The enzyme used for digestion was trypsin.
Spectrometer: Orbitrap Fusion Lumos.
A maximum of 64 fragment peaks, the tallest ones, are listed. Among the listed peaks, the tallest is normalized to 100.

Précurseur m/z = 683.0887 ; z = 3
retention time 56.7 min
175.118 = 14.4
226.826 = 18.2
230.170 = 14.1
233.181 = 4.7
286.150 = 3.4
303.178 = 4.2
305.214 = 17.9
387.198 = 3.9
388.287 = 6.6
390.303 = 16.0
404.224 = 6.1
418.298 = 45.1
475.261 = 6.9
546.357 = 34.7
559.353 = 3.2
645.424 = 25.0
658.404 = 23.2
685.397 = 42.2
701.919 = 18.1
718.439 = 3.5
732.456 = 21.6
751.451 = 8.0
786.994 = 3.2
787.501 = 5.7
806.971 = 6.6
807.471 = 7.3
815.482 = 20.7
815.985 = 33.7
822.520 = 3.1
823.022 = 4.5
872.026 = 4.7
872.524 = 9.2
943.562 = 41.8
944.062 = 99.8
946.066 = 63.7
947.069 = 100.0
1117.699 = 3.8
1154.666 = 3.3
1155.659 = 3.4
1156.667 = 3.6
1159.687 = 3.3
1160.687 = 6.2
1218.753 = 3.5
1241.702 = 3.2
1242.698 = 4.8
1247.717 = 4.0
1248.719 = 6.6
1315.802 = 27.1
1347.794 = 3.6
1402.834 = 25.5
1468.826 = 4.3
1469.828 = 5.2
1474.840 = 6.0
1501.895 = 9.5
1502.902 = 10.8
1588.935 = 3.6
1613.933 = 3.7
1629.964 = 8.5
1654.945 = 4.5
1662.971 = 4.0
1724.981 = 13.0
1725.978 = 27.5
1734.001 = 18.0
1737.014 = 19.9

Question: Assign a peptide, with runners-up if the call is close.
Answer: (tmtpro)-IQVSPTK(tmtpro)PLATQR
Estimated probability: 99%
Also possible: none found

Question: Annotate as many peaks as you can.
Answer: y1 175.12 | y2-NH3 286.15 | y2 303.18 | intact tag 305.21 | y3-NH3 387.20 | a1 390.30 | y3 404.22 | b1 418.30 | y4 475.26 | b2 546.36 | y7^2 559.35 | b3 645.42 | y9^2 658.40 | y6 685.40 | y10^2 701.92 | int SPTK(tmtpro) 718.44 | b4 732.46 | y11^2 751.45 | b9^2 786.99 | b9^2 13C 787.50 | y12-NH3^2 806.97 | y12-NH3^2 13C 807.47 | y12^2 815.48 | y12^2 13C 815.99 | b10^2 822.52 | b10^2 13C 823.02 | y7 1117.70 | y8 1218.75 | y9 1315.80 | y10 1402.83 | y11 1501.90 | y11 13C 1502.90 | y12 1629.96

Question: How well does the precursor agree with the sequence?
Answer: That is an error of -0.2 ppm, since the calculated m/z is 683.0888.

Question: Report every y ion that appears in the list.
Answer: y1, y2, y3, y4, y6, y7, y8, y9, y10, y11 and y12.

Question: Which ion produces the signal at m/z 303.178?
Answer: m/z 303.178: y2, the last 2 residues (QR), charge 1+.

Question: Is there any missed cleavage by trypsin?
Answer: Zero missed sites.